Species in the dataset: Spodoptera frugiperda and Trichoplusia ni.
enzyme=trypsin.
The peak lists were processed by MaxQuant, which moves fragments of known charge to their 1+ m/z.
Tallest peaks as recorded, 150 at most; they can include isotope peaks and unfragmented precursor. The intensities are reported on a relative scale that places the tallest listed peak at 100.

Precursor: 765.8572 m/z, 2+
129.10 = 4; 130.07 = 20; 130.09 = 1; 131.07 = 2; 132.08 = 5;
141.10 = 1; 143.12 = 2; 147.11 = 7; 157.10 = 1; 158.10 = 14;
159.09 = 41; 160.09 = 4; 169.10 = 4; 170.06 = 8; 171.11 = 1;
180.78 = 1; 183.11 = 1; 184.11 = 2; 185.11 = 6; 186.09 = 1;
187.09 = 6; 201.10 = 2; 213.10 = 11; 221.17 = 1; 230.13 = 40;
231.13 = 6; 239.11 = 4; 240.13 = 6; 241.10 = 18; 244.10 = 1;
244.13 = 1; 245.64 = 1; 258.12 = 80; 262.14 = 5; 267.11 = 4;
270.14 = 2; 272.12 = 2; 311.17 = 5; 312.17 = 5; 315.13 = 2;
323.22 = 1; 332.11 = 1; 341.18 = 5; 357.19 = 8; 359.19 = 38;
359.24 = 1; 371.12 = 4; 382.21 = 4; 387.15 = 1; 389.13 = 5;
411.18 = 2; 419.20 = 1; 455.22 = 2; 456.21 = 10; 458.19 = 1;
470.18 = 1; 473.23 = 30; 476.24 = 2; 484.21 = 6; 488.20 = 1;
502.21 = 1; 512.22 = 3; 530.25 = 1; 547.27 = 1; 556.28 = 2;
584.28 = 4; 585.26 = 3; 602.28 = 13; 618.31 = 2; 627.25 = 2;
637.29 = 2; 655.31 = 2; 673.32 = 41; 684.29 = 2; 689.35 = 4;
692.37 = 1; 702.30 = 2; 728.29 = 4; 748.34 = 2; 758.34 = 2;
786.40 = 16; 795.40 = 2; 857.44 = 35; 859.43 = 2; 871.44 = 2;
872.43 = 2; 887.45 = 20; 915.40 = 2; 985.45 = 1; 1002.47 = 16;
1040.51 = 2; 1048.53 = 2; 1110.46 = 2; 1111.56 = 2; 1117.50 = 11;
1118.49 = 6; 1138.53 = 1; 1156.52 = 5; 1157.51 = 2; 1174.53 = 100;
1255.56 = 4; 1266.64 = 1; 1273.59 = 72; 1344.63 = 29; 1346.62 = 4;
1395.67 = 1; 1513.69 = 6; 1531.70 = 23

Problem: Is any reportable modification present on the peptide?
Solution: No.

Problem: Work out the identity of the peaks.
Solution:
- 147.11: y1 +K
- 262.14: y2 +D
- 359.19: y3 +P
- 473.23: y4 +N
- 602.28: y5 +E
- 673.32: y6 +A
- 786.40: y7 +I
- 887.45: y8 +T
- 1002.47: y9 +D
- 1117.50: y10 +D
- 1174.53: y11 +G
- 1273.59: y12 +V
- 1344.63: y13 +A
- 258.12: b2 +WA
- 357.19: b3 +V
- 129.10: y1-H2O
- 130.09: y1-NH3
- 244.13: y2-H2O
- 341.18: y3-H2O
- 455.22: y4-H2O
- 456.21: y4-NH3
- 985.45: y9-NH3
- 1156.52: y11-H2O
- 1157.51: y11-NH3
- 230.13: a2
- 143.12: internal AV-CO
- 157.10: internal VG
- 171.11: internal AV
- 272.12: internal VGD
- 315.13: internal AEN
- 332.11: internal DDT
- 387.15: internal VGDD
- 389.13: internal GDDT
- 159.09: imm W
- 160.09: imm W M+1
- 231.13: a2 M+1

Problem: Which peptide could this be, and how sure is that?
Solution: WAVGDDTIAENPDK 99%

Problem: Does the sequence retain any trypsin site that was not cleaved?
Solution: Zero.

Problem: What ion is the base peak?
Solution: The peak at m/z 1174.53 is y11: the last 11 residues (GDDTIAENPDK), charge 1+.

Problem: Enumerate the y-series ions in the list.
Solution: y1, y2, y3, y4, y5, y6, y7, y8, y9, y10, y11, y12 and y13.